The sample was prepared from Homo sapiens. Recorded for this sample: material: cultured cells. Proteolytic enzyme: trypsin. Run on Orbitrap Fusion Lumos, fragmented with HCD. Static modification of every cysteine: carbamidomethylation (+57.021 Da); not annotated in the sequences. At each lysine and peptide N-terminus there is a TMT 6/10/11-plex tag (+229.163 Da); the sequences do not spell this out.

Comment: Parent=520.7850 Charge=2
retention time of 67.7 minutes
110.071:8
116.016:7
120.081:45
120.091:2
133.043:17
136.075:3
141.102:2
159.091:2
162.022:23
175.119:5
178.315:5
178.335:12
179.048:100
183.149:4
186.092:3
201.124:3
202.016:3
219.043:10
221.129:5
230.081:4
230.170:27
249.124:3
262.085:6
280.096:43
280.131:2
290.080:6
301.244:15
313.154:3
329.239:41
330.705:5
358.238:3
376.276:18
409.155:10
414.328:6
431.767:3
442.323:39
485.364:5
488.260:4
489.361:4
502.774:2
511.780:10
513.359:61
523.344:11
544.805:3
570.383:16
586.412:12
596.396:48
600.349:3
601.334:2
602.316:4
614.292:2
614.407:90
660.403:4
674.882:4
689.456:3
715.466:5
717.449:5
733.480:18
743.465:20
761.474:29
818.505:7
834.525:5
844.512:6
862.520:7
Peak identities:
mz,ion
179.048,y1 +C
280.096,y2 +T
329.239,b1 +V
442.323,b2 +I
513.359,b3 +A
614.407,b4 +T
761.474,b5 +F
862.520,b6 +T
262.085,y2-H2O
409.155,y3-H2O
596.396,b4-H2O
743.465,b5-H2O
844.512,b6-H2O
301.244,a1
414.328,a2
485.364,a3
586.412,a4
733.480,a5
834.525,a6
511.780,precursor-H2O++
221.129,int(TF-CO)
249.124,int(TF)
120.081,imm F
133.043,imm C(cam)
230.170,tag ion
Top hit: VIATFTC
Reliability: confident
Molecular formula: C44[13C]4H78N9[15N]O13S
Precursor mass error: -2.0 ppm
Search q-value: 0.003
Species: Homo sapiens
Measured neutral mass: 1039.555 Da
Specificity: one end was not made by the enzyme
Stretches of unproven order: none